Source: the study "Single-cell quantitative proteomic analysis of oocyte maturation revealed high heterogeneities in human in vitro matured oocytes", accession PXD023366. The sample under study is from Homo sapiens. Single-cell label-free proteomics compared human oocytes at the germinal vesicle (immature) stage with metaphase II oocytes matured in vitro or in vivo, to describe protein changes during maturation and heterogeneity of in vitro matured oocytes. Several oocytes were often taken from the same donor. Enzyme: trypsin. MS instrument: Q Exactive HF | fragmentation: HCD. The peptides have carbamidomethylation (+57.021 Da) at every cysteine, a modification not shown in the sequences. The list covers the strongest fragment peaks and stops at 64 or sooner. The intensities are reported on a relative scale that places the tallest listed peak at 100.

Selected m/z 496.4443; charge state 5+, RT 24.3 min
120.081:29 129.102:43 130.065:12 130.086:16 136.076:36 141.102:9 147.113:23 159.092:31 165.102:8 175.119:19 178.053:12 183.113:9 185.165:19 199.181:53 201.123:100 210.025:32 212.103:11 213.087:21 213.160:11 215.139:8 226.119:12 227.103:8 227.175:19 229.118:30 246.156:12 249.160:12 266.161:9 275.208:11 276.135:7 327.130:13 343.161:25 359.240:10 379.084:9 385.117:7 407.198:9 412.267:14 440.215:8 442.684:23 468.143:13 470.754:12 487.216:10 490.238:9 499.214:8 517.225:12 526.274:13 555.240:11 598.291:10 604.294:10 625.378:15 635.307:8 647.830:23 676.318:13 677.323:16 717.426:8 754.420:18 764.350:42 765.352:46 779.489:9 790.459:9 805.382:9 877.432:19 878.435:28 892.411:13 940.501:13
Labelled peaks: a2 201.123, y1-18 129.102, imm. W 159.092, b2 229.118, b3 343.161, y10^2 647.830, y1 147.113, y14^2 877.432, y6 754.420, y1-17 130.086, y5 625.378, y3 412.267, y8-17^2 526.274, y7 940.501, internal NPD 327.130, y7^2 470.754, y2 275.208, b5 555.240, y15^3 604.294, b4 440.215
Peptide call: DLNPDIGTDKDPEQWENVHKK
Conf.: almost certain
Precursor mass error: +1.1 ppm | Intensity explained: 39% | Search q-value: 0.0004 | Source protein: L-lactate dehydrogenase A-like 6A (LDHAL6A, Q6ZMR3) | Species: Homo sapiens | Neutral mass: 2477.185 Da | Residues the ladder does not order: D1-L2, T8-D11, P12-Q14, N17-V18